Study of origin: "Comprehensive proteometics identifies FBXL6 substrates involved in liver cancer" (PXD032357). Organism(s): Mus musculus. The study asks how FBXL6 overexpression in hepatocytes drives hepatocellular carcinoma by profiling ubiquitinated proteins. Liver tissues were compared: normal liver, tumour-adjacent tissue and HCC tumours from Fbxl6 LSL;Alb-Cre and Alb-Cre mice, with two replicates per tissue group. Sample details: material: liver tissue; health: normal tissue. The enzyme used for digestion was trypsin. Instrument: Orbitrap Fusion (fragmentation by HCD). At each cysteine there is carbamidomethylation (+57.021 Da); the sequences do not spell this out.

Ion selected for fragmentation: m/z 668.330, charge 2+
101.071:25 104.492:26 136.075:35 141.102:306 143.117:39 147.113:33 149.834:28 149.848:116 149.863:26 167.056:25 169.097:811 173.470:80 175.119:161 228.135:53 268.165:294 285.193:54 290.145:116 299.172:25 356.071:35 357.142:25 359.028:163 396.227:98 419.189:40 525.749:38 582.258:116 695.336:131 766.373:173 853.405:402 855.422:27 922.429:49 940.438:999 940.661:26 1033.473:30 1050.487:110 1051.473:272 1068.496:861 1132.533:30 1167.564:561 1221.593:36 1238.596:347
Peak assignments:
940.438: y8
1068.496: y9
169.097: b2
1167.564: y10
853.405: y7
1238.596: y11
141.102: a2
268.165: b3
1051.473: y9-NH3
766.373: y6
175.119: y1
695.336: y5
290.145: y2
582.258: y4
1050.487: y9-H2O
396.227: b4
228.135: internal-VQ
922.429: y8-H2O
419.189: y3
525.749: y9-H2O^2+
136.075: imm(Y)
299.172: internal-AVQ
101.071: imm(Q)
Sequence: PAVQSSALYEDR
Posterior probability: 0.99
Modified residues: none
Elemental formula: C57H90N16O21
Calculated monoisotopic mass: 1334.6466 Da
Share of listed intensity explained: 88%
Cleavages seen: 11 of 11
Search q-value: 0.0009
Protein match: Argininosuccinate synthase (Ass1, P16460)
Location: 75-86
Observed mass: 1334.645 Da